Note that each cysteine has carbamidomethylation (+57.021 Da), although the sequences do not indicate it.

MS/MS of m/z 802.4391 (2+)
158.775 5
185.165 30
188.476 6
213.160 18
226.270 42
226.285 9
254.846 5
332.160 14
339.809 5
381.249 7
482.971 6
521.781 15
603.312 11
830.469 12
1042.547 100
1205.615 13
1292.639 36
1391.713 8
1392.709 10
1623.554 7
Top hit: VIVSYPDVLEQVSR (fairly high, 90%)
Modifications: none; Elemental formula: C72H118N18O23; Explained intensity: 72%; Source protein: Uridine 5'-monophosphate synthase (CHLRE_01g048950v5, A0A2K3E7W9); Protein's organism: Chlamydomonas reinhardtii
Marked peaks: {"a2": 185.165, "b2": 213.160, "b4-18": 381.249, "y9(2+)": 521.781, "y10(2+)": 603.312, "y7": 830.469, "y9": 1042.547, "y10": 1205.615, "y11": 1292.639, "y12": 1391.713, "y12 isotope": 1392.709}

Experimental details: Species listed for the study: Synechocystis sp. PCC 6803 and Chlamydomonas reinhardtii. Conditions of this sample: extract: co-immunoprecipitation eluate, in-gel trypsin digest. Digestion protease: trypsin. Fragmentation was done with HCD.